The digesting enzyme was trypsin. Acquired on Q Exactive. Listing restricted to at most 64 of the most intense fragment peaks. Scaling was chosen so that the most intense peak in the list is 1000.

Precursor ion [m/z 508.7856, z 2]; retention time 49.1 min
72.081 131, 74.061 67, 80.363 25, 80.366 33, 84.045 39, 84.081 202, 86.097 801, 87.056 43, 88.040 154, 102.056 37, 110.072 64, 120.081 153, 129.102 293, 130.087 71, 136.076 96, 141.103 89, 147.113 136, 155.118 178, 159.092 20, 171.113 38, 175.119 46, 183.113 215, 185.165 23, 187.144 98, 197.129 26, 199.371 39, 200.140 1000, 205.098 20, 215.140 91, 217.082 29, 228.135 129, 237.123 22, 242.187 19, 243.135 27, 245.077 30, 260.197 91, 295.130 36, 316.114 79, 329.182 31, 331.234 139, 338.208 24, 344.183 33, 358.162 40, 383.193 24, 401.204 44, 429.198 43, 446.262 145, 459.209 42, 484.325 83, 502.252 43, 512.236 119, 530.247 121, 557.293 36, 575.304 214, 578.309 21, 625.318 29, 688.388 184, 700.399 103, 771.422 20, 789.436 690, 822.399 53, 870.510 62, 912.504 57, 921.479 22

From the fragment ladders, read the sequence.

In neutral form, the 2+ precursor at m/z 508.7856 has a mass of 1015.557 Da.

The y ions, taken from the C-terminus, build up from water plus a proton (19.018):
y1 147.113: +128.095 = K
y2 260.197: +113.084 = L/I
y3 331.234: +71.037 = A
y4 446.262: +115.028 = D
y5 575.304: +129.042 = E
y6 688.388: +113.084 = L/I
y7 789.436: +101.048 = T
Remainder from the last y ion to MH+: 227.13 = tentatively A + R, or L/I + N, or Q + V, order unknown

We read the b series from the N-terminus, starting from a proton (1.007):
b2 228.135: +227.128 = tentatively A + R, or L/I + N, or Q + V, order unknown
b3 329.182: +101.047 = T

These steps get as far as [227.128]TLEDALK, leaving the gaps open. L = Leu or Ile.

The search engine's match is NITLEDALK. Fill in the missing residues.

NI weighs 227.127, for the gap of 227.128.
Total: 1015.555 Da calculated, 1015.557 Da from the precursor.

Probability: 0.99
Interpreted peaks: Imm-T 74.061; Imm-E-H2O 84.045; Imm-K-NH3 84.081; Imm-L/I 86.097; a1 87.056; Imm-D 88.040; Imm-E 102.056; y1-H2O 129.102; y1-NH3 130.087; y1 147.113; IT-CO internal 187.144; IT-H2O internal 197.129; a2 200.140; IT internal 215.140; ED-CO internal 217.082; b2 228.135; y2-H2O 242.187; LE internal 243.135; ED internal 245.077; y2 260.197; EDA internal 316.114; b3 329.182; y3 331.234; TLE internal 344.183; LED internal 358.162; LEDA internal 429.198; y4 446.262; TLED internal 459.209; y5-H2O 557.293; y5 575.304; y6 688.388; y7-H2O 771.422; y7 789.436